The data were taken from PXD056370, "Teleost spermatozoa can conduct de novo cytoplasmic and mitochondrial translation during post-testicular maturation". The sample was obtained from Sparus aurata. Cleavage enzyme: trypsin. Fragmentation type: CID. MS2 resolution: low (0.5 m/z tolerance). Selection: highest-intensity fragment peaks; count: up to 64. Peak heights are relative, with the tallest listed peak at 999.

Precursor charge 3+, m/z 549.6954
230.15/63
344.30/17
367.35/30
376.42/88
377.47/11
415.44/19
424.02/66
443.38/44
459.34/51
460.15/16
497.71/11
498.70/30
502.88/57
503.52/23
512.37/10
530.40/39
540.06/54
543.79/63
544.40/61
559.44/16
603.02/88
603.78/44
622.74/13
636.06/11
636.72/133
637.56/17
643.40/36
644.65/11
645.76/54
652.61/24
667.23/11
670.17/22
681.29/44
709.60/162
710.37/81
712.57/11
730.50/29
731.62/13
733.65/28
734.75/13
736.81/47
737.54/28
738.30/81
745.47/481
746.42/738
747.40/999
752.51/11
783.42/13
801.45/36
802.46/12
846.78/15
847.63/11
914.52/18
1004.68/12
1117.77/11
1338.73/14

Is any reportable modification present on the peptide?
Yes, specifically a TMT 6/10/11-plex tag on the N-terminus, a TMT 6/10/11-plex tag on K9 and a TMT 6/10/11-plex tag on K10.

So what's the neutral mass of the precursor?
Result 1646.064 Da; calc: (m/z − 1.00728) × 3.

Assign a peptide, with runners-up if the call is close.
[+229.1629]-GGVSLSALK[+229.1629]K[+229.1629] [0.99]

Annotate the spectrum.
376.42  y(1)
377.47  y(1)+i
424.02  y(3)^2
443.38  b(3)
459.34  y(4)^2
502.88  y(5)^2
530.40  b(4)
543.79  precursor-H2O^3
603.02  y(7)^2
636.72  b(9)^2
643.40  b(5)
652.61  y(8)^2
681.29  y(9)^2
730.50  b(6)
731.62  b(6)+i
733.65  y(2)
734.75  y(2)+i
801.45  b(7)
802.46  b(7)+i

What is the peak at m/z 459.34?
m/z: 459.34 | Ion: y(4)^2 | Description: the last 4 residues (ALKK), charge 2+

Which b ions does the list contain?
b3, b4, b5, b6, b7 and b9.